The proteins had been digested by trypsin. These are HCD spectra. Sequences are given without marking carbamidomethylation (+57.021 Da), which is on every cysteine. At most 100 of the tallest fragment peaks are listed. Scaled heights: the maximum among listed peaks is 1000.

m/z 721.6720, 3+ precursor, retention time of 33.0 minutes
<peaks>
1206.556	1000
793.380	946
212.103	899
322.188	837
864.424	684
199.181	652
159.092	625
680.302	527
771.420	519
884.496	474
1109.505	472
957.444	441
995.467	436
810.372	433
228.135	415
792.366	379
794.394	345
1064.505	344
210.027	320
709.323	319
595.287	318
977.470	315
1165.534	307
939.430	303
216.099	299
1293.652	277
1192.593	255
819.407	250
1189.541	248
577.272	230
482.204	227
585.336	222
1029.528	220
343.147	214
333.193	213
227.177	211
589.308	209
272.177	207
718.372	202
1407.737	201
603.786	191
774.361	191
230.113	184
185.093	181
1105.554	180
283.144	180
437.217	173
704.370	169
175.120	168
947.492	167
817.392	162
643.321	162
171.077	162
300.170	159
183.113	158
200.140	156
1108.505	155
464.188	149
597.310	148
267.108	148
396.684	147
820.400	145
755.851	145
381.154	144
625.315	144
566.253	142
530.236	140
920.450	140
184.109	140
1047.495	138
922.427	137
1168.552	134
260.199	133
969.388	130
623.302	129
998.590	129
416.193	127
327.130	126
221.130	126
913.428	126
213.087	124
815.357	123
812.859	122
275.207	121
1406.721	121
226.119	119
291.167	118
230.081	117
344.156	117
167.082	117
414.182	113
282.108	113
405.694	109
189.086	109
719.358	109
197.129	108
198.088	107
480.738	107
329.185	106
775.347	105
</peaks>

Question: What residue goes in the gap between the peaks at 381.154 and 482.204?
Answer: The gap is 101.050, which matches threonine (T), residue mass 101.048.

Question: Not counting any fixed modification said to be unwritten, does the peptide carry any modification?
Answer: No reportable modification.

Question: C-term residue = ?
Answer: Arginine, symbol R.

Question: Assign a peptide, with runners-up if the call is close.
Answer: EHNTLNTFPNMALNEDFR (99%)

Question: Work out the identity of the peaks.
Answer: 175.12 y1, 267.11 b2, 322.19 y2, 329.19 internal-NTL, 343.15 internal-PNM, 381.15 b3, 396.68 b7-H2O++, 405.69 b7++, 414.18 internal-PNMA, 437.22 y3, 464.19 b4-H2O, 482.20 b4, 566.25 y4, 577.27 b5-H2O, 595.29 b5, 603.79 y10++, 680.30 y5, 709.32 b6, 792.37 b7-H2O, 793.38 y6, 810.37 b7, 864.42 y7, 939.43 b8-H2O, 957.44 b8, 977.47 y8-H2O, 995.47 y8, 1109.51 y9, 1168.55 b10, 1189.54 y10-NH3, 1206.56 y10

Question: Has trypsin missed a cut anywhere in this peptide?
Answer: No missed sites.

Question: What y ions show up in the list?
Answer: y1, y2, y3, y4, y5, y6, y7, y8, y9 and y10.

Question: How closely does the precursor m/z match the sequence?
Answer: The calculated value is m/z 721.6690, and the resulting error is +4.2 ppm.